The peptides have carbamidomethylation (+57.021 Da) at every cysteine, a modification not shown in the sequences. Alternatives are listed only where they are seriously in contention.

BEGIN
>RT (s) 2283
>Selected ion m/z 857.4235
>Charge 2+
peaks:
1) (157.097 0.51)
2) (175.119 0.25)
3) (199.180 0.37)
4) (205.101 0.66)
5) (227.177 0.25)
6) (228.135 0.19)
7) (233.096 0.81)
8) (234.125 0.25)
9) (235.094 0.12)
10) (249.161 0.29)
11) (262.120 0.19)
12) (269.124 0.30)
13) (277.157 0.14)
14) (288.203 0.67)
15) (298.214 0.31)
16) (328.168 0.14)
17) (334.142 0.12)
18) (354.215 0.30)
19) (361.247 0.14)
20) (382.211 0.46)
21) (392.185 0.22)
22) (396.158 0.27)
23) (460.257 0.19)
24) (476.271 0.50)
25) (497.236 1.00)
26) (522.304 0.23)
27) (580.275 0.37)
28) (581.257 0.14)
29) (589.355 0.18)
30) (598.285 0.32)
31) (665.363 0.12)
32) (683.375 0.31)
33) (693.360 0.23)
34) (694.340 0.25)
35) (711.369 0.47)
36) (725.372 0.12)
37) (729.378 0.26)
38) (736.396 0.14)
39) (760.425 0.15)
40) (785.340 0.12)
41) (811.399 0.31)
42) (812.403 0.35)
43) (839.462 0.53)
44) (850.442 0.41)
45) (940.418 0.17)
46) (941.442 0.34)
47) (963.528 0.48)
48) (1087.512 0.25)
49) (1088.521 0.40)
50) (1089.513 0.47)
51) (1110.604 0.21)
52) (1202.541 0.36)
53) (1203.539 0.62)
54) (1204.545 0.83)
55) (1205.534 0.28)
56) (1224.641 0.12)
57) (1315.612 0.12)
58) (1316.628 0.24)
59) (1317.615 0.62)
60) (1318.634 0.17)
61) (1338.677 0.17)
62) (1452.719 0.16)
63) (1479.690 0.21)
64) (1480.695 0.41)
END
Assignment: NFNNNFINYIGDIR - 0.99
PTMs: none | Calculated mass: 1712.8271 Da | Residues whose order the peaks leave open: N1-F2, Y9-I10, G11-D12
Assignments:
175.119: y1
288.203: y2
460.257: y4
736.396: y6
850.442: y7
963.528: y8
1110.604: y9
1224.641: y10
1338.677: y11
1452.719: y12
262.120: b2
234.125: a2
Looks chimeric with: TMYLDFESSDIFSR (2+, m/z 855.89): b2 233.096, b3 396.158, y4 522.304, y7 811.399, y9 1087.512, y10 1202.541, y11 1315.612

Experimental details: Conditions of this sample: organism: Plasmodium falciparum; strain: NF54; extract: streptavidin pull-down of biotinylated proteins; method: nanoLC-MS/MS Orbitrap Exploris 480 DDA positive mode. The peptides result from digestion with trypsin. Method used for fragmentation: HCD.